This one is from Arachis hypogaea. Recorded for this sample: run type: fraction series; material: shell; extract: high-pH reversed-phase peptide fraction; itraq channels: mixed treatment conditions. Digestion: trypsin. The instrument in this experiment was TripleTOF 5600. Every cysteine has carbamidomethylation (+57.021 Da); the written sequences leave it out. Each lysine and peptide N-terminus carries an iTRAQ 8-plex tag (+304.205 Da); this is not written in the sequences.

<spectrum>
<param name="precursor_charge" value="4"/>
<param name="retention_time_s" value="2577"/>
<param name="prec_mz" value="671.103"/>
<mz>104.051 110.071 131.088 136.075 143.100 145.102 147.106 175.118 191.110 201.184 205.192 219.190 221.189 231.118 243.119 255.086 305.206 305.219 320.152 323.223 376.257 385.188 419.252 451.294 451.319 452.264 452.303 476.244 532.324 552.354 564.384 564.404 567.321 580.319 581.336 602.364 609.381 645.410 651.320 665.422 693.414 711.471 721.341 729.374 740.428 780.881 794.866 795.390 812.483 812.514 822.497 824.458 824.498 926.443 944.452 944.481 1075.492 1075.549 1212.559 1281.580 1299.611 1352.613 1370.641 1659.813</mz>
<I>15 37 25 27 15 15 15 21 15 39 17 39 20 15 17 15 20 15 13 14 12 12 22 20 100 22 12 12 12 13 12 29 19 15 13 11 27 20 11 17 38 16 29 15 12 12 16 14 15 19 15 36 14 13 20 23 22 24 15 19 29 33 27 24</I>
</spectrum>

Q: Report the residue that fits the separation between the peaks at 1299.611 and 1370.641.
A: Spacing 71.030 -> alanine (A), residue mass 71.037.

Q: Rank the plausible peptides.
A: FYNSQMHSAAFALPTFLK, firm

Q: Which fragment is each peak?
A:
104.051,immonium M
110.071,immonium H
136.075,immonium Y
451.319,y1
564.404,y2
711.471,y3
721.341,b10(2+)
729.374,b3
794.866,b11(2+)
812.514,y4
926.443,b14-18(2+)
944.481,b5
1212.559,b7
1281.580,b8-18
1299.611,b8
1352.613,b9-18
1370.641,b9
1659.813,b12

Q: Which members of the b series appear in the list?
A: b3, b5, b7, b8, b9, b10, b11 and b12.

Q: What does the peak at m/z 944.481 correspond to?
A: That peak, m/z 944.481, is b5: the first 5 residues (FYNSQ), charge 1+.